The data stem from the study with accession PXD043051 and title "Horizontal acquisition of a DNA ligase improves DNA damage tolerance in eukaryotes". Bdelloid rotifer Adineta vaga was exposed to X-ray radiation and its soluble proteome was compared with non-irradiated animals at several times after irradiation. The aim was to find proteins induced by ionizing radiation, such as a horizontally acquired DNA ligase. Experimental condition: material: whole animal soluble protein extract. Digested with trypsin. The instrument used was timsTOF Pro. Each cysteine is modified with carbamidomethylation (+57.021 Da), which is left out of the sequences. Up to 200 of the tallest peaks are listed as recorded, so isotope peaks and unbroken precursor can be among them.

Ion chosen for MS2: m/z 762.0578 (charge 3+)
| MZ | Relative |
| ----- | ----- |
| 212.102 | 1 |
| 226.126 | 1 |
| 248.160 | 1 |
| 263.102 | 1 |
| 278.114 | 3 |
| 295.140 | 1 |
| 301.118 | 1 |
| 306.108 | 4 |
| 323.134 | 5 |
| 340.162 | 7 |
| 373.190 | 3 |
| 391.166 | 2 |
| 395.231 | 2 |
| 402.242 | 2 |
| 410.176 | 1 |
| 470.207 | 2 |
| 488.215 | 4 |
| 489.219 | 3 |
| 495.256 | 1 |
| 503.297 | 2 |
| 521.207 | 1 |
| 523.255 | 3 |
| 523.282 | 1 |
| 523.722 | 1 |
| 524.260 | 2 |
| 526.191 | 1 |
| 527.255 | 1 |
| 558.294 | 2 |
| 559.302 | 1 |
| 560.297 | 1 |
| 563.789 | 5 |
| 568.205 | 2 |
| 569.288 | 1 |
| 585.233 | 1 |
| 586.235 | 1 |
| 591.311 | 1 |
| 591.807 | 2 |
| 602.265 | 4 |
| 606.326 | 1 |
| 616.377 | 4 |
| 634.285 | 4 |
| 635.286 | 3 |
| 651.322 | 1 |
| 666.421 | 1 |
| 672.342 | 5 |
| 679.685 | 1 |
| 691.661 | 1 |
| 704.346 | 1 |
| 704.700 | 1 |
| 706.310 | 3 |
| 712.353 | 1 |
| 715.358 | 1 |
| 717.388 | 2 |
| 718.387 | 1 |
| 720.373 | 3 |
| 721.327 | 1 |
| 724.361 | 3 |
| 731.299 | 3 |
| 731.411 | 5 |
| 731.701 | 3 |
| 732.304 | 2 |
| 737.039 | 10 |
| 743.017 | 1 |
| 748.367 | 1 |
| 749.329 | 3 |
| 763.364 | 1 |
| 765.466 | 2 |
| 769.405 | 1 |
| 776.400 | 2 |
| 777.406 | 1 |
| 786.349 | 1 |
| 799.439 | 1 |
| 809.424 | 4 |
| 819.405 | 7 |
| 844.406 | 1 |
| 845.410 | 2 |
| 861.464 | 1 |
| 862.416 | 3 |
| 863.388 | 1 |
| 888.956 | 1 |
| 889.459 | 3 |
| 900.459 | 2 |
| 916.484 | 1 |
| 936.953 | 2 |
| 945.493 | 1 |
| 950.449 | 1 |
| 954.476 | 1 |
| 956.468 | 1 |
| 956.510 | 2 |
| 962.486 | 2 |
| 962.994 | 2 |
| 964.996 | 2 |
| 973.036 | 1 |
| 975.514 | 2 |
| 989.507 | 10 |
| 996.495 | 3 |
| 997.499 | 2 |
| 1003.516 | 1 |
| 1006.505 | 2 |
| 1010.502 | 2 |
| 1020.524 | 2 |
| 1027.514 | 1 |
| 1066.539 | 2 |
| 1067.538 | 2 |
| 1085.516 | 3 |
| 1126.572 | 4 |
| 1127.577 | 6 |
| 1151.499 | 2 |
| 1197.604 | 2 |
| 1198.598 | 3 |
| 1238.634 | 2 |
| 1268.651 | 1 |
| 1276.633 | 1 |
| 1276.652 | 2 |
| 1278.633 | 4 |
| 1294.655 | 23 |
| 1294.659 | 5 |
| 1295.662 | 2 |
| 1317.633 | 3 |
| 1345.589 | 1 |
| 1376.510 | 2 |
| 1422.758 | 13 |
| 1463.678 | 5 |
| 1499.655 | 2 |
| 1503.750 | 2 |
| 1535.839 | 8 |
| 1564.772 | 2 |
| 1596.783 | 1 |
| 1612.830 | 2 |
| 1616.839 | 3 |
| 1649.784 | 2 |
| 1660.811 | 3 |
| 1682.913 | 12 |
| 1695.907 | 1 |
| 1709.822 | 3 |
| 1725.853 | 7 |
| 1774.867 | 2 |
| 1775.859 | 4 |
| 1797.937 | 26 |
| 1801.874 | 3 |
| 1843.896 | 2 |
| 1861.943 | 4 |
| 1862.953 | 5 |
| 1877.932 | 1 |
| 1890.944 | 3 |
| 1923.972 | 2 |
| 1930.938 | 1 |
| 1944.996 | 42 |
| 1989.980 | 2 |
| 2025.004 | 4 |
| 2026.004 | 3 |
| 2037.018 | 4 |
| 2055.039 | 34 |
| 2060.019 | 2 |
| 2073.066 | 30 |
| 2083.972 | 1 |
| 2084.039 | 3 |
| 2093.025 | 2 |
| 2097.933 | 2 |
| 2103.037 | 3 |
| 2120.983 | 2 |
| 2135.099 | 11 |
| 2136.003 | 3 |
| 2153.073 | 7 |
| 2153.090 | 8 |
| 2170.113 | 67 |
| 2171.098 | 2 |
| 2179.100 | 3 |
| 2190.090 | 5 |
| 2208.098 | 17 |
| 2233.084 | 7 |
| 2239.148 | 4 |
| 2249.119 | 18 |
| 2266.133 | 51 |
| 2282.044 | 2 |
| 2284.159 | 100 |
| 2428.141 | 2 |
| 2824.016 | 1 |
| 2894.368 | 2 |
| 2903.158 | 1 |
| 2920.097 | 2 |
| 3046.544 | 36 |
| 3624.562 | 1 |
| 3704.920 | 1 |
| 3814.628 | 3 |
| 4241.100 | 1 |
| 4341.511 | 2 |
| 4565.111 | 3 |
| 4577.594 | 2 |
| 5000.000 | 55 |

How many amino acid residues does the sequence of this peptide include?
Residues: 19.

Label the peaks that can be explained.
| m/z | ion |
|---|---|
| 212.10 | b2 |
| 248.16 | y2 |
| 323.13 | b3-NH3 |
| 340.16 | b3 |
| 373.19 | PQF internal |
| 391.17 | QFD internal |
| 395.23 | y3 |
| 470.21 | b4-NH3 |
| 488.22 | PQFD internal |
| 495.26 | y8 2+ |
| 523.26 | FDFL internal |
| 524.26 | FDFL internal 13C |
| 558.29 | y4 |
| 563.79 | y9 2+ |
| 585.23 | b5-NH3 |
| 586.24 | b5-NH3 13C |
| 602.27 | b5 |
| 635.29 | PQFDF internal |
| 672.34 | y5 |
| 748.37 | PQFDFL internal |
| 749.33 | b6 |
| 819.41 | y6 |
| 844.41 | b7-H2O |
| 862.42 | b7 |
| 936.95 | b16-NH3 2+ |
| 989.51 | y8 |
| 1010.50 | b17-NH3 2+ |
| 1126.57 | y9 |
| 1127.58 | y9 13C |
| 1197.60 | y10 |
| 1276.65 | y11-H2O |
| 1278.63 | b11-NH3 |
| 1294.66 | y11 |
| 1295.66 | y11 13C |
| 1422.76 | y12 |
| 1535.84 | y13 |
| 1612.83 | b14 |
| 1682.91 | y14 |
| 1797.94 | y15 |
| 1945.00 | y16 |
| 2037.02 | b17 |
| 2055.04 | y17-H2O |
| 2073.07 | y17 |
| 2153.09 | y18-NH3 |
| 2170.11 | y18 |
| 2171.10 | y18 13C |
| 2284.16 | prec |

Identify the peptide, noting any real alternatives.
NPQFDFLKPAHGLFNYFTK - 0.99